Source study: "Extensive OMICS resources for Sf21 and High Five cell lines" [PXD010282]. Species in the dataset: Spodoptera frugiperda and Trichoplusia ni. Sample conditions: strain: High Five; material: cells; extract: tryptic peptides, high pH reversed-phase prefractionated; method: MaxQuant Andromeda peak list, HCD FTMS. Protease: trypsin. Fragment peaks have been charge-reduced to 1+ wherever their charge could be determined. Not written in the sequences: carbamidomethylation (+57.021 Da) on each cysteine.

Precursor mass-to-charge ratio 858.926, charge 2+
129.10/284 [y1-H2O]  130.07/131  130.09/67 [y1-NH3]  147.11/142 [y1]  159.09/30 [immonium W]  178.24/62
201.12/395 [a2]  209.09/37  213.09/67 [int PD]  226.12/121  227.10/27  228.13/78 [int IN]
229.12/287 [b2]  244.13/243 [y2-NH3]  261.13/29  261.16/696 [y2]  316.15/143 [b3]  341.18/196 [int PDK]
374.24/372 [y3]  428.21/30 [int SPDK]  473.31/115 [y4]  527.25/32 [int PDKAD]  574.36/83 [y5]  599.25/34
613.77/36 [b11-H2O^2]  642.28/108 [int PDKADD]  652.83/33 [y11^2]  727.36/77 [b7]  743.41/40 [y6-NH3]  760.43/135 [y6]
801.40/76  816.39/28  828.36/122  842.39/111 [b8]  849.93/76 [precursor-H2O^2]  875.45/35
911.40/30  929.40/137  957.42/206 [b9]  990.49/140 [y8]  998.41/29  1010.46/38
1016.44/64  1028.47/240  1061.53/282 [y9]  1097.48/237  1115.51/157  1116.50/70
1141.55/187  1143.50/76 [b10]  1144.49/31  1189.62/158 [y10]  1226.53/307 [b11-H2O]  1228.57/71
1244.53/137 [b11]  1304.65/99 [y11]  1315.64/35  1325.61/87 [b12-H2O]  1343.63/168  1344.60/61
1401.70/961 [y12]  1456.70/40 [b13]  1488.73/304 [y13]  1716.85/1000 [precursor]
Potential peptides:
1. DLSPDKADDWTVINK | high
Elemental formula: C75H117N19O27 | Theoretical neutral mass: 1715.8366 Da | Bonds covered: 13 of 14 | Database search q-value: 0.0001 | Organism: Trichoplusia ni | Order not shown by the fragments: D1-L2